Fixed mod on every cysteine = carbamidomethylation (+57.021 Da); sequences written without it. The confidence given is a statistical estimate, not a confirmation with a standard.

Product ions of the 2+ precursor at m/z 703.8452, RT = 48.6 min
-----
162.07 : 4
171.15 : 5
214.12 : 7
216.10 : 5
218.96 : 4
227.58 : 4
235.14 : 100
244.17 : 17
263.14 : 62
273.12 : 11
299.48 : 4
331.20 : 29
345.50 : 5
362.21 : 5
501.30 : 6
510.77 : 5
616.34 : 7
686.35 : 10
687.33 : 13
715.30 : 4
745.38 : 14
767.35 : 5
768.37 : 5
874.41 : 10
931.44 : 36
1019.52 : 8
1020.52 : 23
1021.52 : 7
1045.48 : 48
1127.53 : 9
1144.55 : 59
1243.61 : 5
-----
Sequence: YVVNGEEDAVSPK
ID confidence: 99%
Molecular formula: C61H95N15O23; Precursor mass error: +2.4 ppm; Taxon: Ramazzottius varieornatus; Measured neutral mass: 1405.676 Da; Order not fixed by the main ion series: A9-V10, P12-K13
Fragment annotation: [(214.12, "int VN"), (235.14, "a2"), (244.17, "y2"), (263.14, "b2"), (331.20, "y3"), (362.21, "b3"), (501.30, "y5"), (616.34, "y6"), (745.38, "y7"), (874.41, "y8"), (931.44, "y9"), (1045.48, "y10"), (1127.53, "y11-NH3"), (1144.55, "y11"), (1243.61, "y12")]

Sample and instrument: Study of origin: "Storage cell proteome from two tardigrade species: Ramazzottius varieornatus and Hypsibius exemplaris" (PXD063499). Species in the dataset: Ramazzottius varieornatus and Hypsibius exemplaris. The sample: material: storage cells; treatment: starved 48 h. Proteins were cut into peptides with trypsin. Instrument and fragmentation method: Orbitrap Exploris 480, HCD.